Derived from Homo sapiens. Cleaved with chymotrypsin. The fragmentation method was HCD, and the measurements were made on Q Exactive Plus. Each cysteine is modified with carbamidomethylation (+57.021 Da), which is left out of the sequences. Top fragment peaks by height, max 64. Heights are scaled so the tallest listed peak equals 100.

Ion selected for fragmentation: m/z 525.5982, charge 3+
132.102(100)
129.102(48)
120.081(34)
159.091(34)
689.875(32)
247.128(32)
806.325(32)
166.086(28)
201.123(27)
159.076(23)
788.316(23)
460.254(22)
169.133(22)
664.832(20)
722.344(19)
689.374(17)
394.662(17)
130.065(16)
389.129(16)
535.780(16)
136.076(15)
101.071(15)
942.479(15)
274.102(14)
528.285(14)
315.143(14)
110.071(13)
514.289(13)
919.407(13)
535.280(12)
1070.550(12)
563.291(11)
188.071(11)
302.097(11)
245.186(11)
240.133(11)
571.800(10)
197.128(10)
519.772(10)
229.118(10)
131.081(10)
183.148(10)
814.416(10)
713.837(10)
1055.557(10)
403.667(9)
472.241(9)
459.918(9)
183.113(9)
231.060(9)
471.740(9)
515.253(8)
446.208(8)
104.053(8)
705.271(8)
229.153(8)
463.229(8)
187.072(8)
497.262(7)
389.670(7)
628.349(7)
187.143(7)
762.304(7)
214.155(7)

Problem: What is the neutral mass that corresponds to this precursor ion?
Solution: M = (m/z − 1.00728) × 3 = 1573.773 Da.

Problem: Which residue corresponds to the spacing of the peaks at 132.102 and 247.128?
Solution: Here the gap is 115.026, a match for aspartate (D) with its residue mass of 115.027.

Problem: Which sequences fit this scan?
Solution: KEKNQWQLSADDL 99%

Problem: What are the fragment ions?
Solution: y1 = 132.102, y2 = 247.128, b6 = 814.416, b7 = 942.479, b7++ = 471.740, b8 = 1055.557, b8++ = 528.285, b9++ = 571.800, b11++ = 664.832, b12++ = 722.344, y2-H2O = 229.118, b2-H2O = 240.133, b7-NH3++ = 463.229, b8-NH3++ = 519.772, b9-NH3++ = 563.291, b12-NH3++ = 713.837, int(SAD) = 274.102, int(ADD) = 302.097, int(SADD) = 389.129, immonium Q = 101.071, immonium W = 159.091, b7++ isotope = 472.241